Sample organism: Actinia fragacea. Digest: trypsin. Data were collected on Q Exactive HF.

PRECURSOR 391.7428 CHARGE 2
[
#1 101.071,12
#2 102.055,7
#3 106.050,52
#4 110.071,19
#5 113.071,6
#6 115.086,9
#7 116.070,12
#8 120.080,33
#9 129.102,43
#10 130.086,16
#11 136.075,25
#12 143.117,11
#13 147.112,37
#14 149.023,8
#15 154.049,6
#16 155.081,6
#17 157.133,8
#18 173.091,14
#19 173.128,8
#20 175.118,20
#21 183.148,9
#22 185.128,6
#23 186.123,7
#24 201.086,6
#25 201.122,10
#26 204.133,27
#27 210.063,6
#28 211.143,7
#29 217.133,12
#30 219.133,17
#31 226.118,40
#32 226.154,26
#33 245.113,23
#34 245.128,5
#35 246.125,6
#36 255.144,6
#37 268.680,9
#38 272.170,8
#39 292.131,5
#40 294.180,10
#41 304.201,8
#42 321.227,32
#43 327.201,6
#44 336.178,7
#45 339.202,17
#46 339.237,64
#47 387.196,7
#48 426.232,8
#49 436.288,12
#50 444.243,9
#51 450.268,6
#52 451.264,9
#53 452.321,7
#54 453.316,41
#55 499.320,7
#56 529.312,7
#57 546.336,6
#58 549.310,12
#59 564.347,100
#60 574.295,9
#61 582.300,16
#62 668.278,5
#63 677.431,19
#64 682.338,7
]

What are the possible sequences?
KPIPQLS
Conf.: 0.95

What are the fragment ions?
y1: 106.050
y2: 219.133
y4: 444.243
b2: 226.154
b3: 339.237
b4: 436.288
b5: 564.347
b6: 677.431
y2-H2O: 201.122
y4-H2O: 426.232
b3-H2O: 321.227
b5-H2O: 546.336
internal IPQ: 339.202
imm Q: 101.071

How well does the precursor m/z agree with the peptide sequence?
The calculated m/z comes out at 391.7422, for an error of +1.6 ppm.

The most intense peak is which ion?
That's b5 at m/z 564.347, in other words the first 5 residues (KPIPQ), charge 1+.

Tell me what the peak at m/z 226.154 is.
m/z 226.154: b2, the first 2 residues (KP), charge 1+.

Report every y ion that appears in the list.
y1, y2 and y4.